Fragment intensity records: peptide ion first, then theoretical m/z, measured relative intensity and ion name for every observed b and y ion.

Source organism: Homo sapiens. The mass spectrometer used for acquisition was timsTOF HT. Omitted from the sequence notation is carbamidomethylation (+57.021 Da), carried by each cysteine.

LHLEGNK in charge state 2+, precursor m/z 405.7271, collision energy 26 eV
(251.150) 53.5 <b2>,
(261.156) 5.3 <y2>,
(318.177) 29.2 <y3>,
(364.234) 19.7 <b3>,
(447.220) 42.8 <y4>,
(493.277) 9.8 <b4>,
(550.298) 6.8 <b5>,
(560.304) 100.0 <y5>,
(664.341) 4.4 <b6>,
(697.363) 27.2 <y6>

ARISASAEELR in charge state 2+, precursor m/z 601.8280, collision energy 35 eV
(288.203) 100.0 <y2>,
(499.299) 21.0 <b5>,
(546.288) 29.5 <y4>,
(586.331) 26.0 <b6>,
(617.325) 15.5 <y5>,
(657.368) 17.0 <b7>,
(704.357) 24.0 <y6>,
(775.394) 33.0 <y7>,
(786.410) 44.0 <b8>,
(862.427) 61.5 <y8>,
(915.453) 42.0 <b9>,
(975.511) 24.0 <y9>,
(1028.537) 12.5 <b10>

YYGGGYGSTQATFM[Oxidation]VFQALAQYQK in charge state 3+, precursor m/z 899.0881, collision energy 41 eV
(384.155) 99.0 <b3>,
(438.235) 46.0 <y3>,
(441.177) 71.0 <b4>,
(498.198) 35.0 <b5>,
(566.293) 73.0 <y4>,
(598.327) 44.0 <y10²⁺>,
(637.330) 53.0 <y5>,
(661.262) 33.0 <b6>,
(718.283) 100.0 <b7>,
(750.414) 42.0 <y6>,
(821.452) 57.0 <y7>,
(906.363) 36.0 <b9>,
(945.975) 33.0 <y16²⁺>,
(949.510) 41.0 <y8>,
(1096.579) 30.0 <y9>,
(1156.554) 79.0 <y21²⁺>,
(1195.647) 50.0 <y10>,
(1206.506) 51.0 <b12>,
(1342.682) 27.0 <y11>,
(1500.610) 43.0 <b14>

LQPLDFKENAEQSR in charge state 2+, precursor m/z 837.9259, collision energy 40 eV
(242.150) 87.5 <b2>,
(452.287) 71.9 <b4>,
(704.332) 64.1 <y6>,
(833.375) 100.0 <y7>,
(961.470) 100.0 <y8>,
(1108.538) 82.8 <y9>,
(1223.565) 81.2 <y10>,
(1336.649) 70.3 <y11>

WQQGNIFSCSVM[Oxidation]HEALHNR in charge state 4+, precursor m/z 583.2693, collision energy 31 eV
(426.221) 73.3 <y3>,
(438.725) 51.5 <y7²⁺>,
(443.204) 41.6 <b3>,
(512.243) 85.2 <y8²⁺>,
(539.305) 51.5 <y4>,
(561.777) 48.5 <y9²⁺>,
(610.342) 34.6 <y5>,
(614.268) 55.5 <b5>,
(685.309) 75.2 <y11²⁺>,
(727.352) 59.4 <b6>,
(728.825) 30.7 <y12²⁺>,
(802.359) 78.2 <y13²⁺>,
(876.443) 100.0 <y7>

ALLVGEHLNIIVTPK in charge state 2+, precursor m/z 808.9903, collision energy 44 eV
(244.166) 38.5 <y2>,
(298.213) 68.3 <b3>,
(345.213) 100.0 <y3>,
(454.302) 88.5 <b5>,
(557.366) 22.1 <y5>,
(583.345) 94.2 <b6>,
(670.450) 84.6 <y6>,
(720.404) 26.0 <b7>,
(784.493) 37.5 <y7>,
(833.488) 50.0 <b8>,
(897.577) 29.8 <y8>,
(947.531) 67.3 <b9>,
(1034.636) 46.1 <y9>,
(1060.615) 37.5 <b10>,
(1173.699) 28.9 <b11>,
(1220.700) 29.8 <y11>,
(1272.767) 31.7 <b12>,
(1319.768) 35.6 <y12>

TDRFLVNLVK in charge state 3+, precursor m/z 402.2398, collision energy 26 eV
(359.265) 76.2 <y3>,
(373.183) 68.8 <b3>,
(473.308) 30.3 <y4>,
(520.251) 35.3 <b4>,
(572.377) 32.0 <y5>,
(633.336) 100.0 <b5>,
(732.404) 44.3 <b6>,
(846.447) 61.5 <b7>

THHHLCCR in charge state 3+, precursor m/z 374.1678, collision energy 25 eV
(376.173) 50.7 <b3>,
(441.695) 69.3 <y6²⁺>,
(495.180) 56.0 <y3>,
(608.264) 80.0 <y4>,
(745.323) 100.0 <y5>

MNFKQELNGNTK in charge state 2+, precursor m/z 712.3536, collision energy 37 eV
(246.091) 43.3 <b2>,
(393.159) 51.1 <b3>,
(419.225) 45.6 <y4>,
(521.254) 100.0 <b4>,
(533.268) 72.2 <y5>,
(646.352) 97.8 <y6>,
(775.394) 95.6 <y7>,
(778.355) 65.6 <b6>,
(891.439) 43.3 <b7>,
(903.453) 96.7 <y8>,
(1005.482) 67.8 <b8>,
(1031.548) 30.0 <y9>,
(1176.547) 36.7 <b10>,
(1178.616) 27.8 <y10>,
(1277.594) 94.4 <b11>

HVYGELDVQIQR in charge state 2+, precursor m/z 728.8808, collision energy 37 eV
(400.198) 75.3 <b3>,
(544.320) 100.0 <y4>,
(643.389) 42.8 <y5>,
(758.416) 48.0 <y6>,
(814.373) 40.3 <b7>,
(871.500) 77.9 <y7>,
(913.441) 42.8 <b8>,
(1000.542) 85.7 <y8>,
(1057.564) 40.3 <y9>,
(1154.584) 57.1 <b10>,
(1220.627) 55.9 <y10>

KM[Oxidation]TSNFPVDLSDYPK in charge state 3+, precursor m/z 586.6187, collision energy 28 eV
(244.166) 22.5 <y2>,
(407.229) 52.1 <y3>,
(517.264) 43.7 <y9²⁺>,
(518.742) 45.8 <b9²⁺>,
(522.256) 21.1 <y4>,
(578.260) 58.4 <b5>,
(609.288) 26.8 <y5>,
(722.372) 28.9 <y6>,
(725.329) 100.0 <b6>,
(837.399) 53.5 <y7>,
(936.467) 43.7 <y8>,
(1033.520) 59.1 <y9>